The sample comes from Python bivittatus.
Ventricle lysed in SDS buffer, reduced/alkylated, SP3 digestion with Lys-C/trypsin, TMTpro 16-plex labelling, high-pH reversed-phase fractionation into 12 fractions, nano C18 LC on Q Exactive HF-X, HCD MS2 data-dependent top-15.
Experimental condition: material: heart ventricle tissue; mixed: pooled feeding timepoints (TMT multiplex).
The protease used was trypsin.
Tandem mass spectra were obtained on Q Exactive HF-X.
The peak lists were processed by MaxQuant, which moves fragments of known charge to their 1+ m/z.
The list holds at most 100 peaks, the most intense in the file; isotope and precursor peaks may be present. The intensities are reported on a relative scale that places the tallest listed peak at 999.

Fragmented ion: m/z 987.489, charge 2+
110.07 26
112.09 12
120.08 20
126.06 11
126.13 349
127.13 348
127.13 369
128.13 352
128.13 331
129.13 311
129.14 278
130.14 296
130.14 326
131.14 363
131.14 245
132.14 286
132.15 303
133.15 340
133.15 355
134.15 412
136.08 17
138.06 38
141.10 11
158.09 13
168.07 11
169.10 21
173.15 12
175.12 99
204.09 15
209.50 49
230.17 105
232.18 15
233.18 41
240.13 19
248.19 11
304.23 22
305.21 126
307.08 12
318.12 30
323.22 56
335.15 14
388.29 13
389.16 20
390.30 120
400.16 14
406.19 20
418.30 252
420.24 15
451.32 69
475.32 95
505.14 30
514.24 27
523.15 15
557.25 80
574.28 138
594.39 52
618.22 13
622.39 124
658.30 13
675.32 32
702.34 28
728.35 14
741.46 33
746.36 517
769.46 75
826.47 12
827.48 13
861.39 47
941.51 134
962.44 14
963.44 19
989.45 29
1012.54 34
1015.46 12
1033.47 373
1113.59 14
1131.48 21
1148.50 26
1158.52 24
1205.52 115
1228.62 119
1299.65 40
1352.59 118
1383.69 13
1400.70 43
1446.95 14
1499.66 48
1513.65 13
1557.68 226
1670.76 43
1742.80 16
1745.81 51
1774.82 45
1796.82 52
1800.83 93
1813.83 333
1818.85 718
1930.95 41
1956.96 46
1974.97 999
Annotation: {"175.12": "y1", "335.15": "y2", "406.19": "y3", "574.28": "y5", "675.32": "y6", "746.36": "y7", "861.39": "y8", "962.44": "y9", "1033.47": "y10", "1148.50": "y11", "1205.52": "y12", "1352.59": "y13", "1499.66": "y14", "418.30": "b1", "475.32": "b2", "622.39": "b3", "769.46": "b4", "826.47": "b5", "941.51": "b6", "1012.54": "b7", "1113.59": "b8", "1228.62": "b9", "1299.65": "b10", "1400.70": "b11", "158.09": "y1-NH3", "318.12": "y2-NH3", "389.16": "y3-NH3", "557.25": "y5-NH3", "658.30": "y6-NH3", "728.35": "y7-H2O", "1015.46": "y10-H2O", "1131.48": "y11-NH3", "390.30": "a1", "594.39": "a3", "741.46": "a4", "141.10": "internal PA-CO", "169.10": "internal PA", "240.13": "internal PAA", "400.16": "internal PAAC[Carbamidomethyl]", "112.09": "imm(R-NH3)", "120.08": "imm(F)", "305.21": "cleaved tag", "126.13": "reporter ion", "127.13": "reporter ion", "127.13": "reporter ion", "128.13": "reporter ion", "128.13": "reporter ion", "129.13": "reporter ion", "129.14": "reporter ion", "130.14": "reporter ion", "130.14": "reporter ion", "131.14": "reporter ion", "131.14": "reporter ion", "132.14": "reporter ion", "132.15": "reporter ion", "133.15": "reporter ion", "133.15": "reporter ion", "134.15": "reporter ion"}
Candidates, best first:
1. [TMTpro]-LGFFGDATDATPAAC[Carbamidomethyl]R, 99%
PTMs: a TMTpro tag on the N-terminus and carbamidomethylation on C15 | Formula: C80[13C]7H133N21[15N]2O27S | Calculated monoisotopic mass: 1972.9638 Da | Cleavages seen: 14 of 15 | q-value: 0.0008 | Protein match: Basement membrane-specific heparan sulfate proteoglycan core protein (HSPG2, A0A9F5JAX4) | Protein positions: 875-890 | Organism: Python bivittatus